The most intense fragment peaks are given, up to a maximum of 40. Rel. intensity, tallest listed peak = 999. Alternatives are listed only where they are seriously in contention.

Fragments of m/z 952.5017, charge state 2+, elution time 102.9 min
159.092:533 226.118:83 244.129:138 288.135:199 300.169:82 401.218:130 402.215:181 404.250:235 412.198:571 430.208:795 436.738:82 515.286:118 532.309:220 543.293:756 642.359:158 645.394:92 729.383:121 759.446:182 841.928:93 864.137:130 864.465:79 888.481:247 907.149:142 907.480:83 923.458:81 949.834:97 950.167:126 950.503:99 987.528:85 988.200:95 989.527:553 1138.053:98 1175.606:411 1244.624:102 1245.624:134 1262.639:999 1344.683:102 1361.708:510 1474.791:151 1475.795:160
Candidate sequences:
  [Carbamyl]-VTWLVSWTENIQGSIK [secure]
Modifications: carbamylation on the N-terminus
Chemical formula: C87H134N22O26
Calculated monoisotopic mass: 1902.9840 Da
Error: +2.6 ppm
From protein: DNA topoisomerase 1 (TOP1, P11387)
Observed mass: 1902.989 Da
Stretches of unproven order: V1-T2, E9-N10, G13-K16
Identified fragments:
mz,ion
404.250,y4
532.309,y5 +Q
645.394,y6 +I
888.481,y8 +EN
989.527,y9 +T
1175.606,y10 +W
1262.639,y11 +S
1361.708,y12 +V
1474.791,y13 +L
244.129,b2 +[Carbamyl]-VT
430.208,b3 +W
543.293,b4 +L
642.359,b5 +V
515.286,y5-17
1244.624,y11-18
1344.683,y12-17
226.118,b2-18
412.198,b3-18
402.215,a3
288.135,internal TW
300.169,internal WL
401.218,internal TWL
159.092,imm. W
1245.624,y11-18 iso1
1475.795,y13 iso1

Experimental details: Species: Homo sapiens. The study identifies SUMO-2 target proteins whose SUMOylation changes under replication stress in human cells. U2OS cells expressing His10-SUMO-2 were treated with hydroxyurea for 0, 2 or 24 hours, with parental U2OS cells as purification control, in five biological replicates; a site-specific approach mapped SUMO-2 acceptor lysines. Conditions of this sample: strain: U2OS; treatment: hydroxyurea; time: 2 h; extract: His10-SUMO-2 conjugate purification (denaturing). The peptides result from digestion with trypsin. For these spectra the fragmentation method was HCD.